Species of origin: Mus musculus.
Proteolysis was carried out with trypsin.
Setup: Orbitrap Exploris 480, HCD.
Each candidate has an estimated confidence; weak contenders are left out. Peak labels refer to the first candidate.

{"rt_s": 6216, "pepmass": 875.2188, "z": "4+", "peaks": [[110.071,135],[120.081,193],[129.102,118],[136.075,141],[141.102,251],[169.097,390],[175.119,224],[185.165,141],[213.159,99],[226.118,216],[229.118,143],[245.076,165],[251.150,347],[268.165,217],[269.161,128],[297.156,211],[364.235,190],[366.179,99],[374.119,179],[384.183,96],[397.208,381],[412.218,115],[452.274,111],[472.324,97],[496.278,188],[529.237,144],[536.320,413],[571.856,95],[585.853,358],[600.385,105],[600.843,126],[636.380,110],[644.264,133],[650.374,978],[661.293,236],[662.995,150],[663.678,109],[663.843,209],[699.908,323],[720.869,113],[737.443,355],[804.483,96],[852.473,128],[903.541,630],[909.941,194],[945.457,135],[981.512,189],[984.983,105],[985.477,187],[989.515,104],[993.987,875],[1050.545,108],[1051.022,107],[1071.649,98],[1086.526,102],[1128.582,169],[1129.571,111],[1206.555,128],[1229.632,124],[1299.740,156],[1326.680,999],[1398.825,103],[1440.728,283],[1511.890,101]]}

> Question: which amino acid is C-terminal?
Arginine, written R.

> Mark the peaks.
- y1, 175.119
- y4, 472.324
- y5, 600.385
- y6, 737.443
- y7, 852.473
- y8, 981.512
- y9, 1128.582
- y10, 1229.632
- y11, 1326.680
- y11^2, 663.843
- y12, 1440.728
- y12^2, 720.869
- y16^2, 909.941
- y17^2, 945.457
- y18^2, 993.987
- y18^3, 662.995
- b2, 251.150
- b3, 364.235
- b8, 903.541
- b8^2, 452.274
- b10^2, 536.320
- b11^2, 585.853
- b12, 1299.740
- b12^2, 650.374
- b13, 1398.825
- b13^2, 699.908
- b14, 1511.890
- y18-18^2, 984.983
- y18-17^2, 985.477
- internal PA-28, 141.102
- internal PA, 169.097
- internal VI-28, 185.165
- internal VI, 213.159
- internal PAG, 226.118
- internal VE, 229.118
- internal ED, 245.076
- internal VPA, 268.165
- internal PAGA, 297.156
- internal PAVE, 397.208
- internal PSQV, 412.218
- internal PAVEV, 496.278
- Imm-H, 110.071
- Imm-F, 120.081
- Imm-Y, 136.075

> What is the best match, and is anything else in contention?
LHIKPSQVPAVEVIPAGASYNPTFEDHQALLR
Reliability: confident

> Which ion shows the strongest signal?
The peak at m/z 1326.680 comes from y11, that is, the last 11 residues (PTFEDHQALLR), charge 1+.

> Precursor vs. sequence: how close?
Since the calculated m/z is 875.2189, the error works out to -0.2 ppm.

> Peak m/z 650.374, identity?
m/z 650.374 is identified as b12^2, representing the first 12 residues (LHIKPSQVPAVE), charge 2+.

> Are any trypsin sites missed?
None were missed.